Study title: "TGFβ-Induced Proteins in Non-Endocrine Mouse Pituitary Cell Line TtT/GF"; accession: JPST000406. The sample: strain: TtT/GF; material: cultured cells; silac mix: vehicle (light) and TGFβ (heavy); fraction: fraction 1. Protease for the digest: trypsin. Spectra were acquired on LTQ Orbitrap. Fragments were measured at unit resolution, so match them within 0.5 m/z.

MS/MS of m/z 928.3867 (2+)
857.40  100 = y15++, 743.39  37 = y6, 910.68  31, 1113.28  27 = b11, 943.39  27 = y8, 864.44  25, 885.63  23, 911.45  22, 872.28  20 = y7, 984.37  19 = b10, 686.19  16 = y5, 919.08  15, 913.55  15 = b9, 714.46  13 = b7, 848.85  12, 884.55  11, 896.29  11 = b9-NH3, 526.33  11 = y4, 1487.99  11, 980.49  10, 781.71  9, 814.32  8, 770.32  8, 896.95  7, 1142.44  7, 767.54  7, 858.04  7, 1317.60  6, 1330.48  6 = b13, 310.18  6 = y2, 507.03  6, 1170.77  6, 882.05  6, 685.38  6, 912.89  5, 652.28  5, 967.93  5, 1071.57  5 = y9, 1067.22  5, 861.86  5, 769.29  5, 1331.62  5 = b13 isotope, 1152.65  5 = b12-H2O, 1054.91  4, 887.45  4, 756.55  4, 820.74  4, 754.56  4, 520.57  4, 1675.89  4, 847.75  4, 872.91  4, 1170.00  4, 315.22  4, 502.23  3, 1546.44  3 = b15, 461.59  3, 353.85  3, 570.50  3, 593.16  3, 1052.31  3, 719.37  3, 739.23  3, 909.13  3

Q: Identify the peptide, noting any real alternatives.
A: AAPEESEAQAEGC[+57.0215]SEER[+6.0201] (confidence 99%)

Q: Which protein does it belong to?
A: H/ACA ribonucleoprotein complex subunit 2 (Nhp2, Q9CRB2), residues 6 to 22.

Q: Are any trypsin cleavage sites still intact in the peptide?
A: None were missed.

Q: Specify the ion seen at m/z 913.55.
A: The peak at m/z 913.55 is the ion b9, which here means the first 9 residues (AAPEESEAQ), charge 1+.

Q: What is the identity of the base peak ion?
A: Peak m/z 857.40 -> y15++: the last 15 residues (PEESEAQAEGCSEER), charge 2+.